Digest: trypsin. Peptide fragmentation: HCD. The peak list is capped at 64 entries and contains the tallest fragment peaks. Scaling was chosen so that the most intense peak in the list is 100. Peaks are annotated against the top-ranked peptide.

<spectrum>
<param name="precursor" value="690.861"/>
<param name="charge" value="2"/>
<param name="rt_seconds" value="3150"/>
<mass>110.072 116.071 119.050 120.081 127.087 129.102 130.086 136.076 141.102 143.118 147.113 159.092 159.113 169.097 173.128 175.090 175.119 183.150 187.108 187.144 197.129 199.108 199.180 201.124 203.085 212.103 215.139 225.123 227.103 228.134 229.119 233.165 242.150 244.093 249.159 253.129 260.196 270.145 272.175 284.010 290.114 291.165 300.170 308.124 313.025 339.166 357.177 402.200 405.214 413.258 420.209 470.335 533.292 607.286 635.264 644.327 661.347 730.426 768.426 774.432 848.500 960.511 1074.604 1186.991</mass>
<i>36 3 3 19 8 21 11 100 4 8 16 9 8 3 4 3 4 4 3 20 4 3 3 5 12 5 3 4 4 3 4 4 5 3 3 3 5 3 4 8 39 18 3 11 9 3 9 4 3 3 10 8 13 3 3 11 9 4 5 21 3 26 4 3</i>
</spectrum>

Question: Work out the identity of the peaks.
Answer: 147.113 y1 | 291.165 y3 | 420.209 y4 | 533.292 y5 | 661.347 y6 | 774.432 y7 | 960.511 y8 | 308.124 b3 | 607.286 b5 | 129.102 y1-H2O | 130.086 y1-NH3 | 402.200 y4-H2O | 644.327 y6-NH3 | 290.114 b3-H2O | 242.150 internal-LQ | 272.175 internal-LW-CO | 300.170 internal-LW | 136.076 imm. Y | 159.092 imm. W

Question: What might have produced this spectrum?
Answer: GSYLWLQLEGSK
Confidence: high, 99%

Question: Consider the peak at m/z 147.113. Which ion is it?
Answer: m/z 147.113 is identified as y1, representing the last residue (K), charge 1+.

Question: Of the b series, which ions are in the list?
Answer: b3 and b5.

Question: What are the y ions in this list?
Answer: y1, y3, y4, y5, y6, y7 and y8.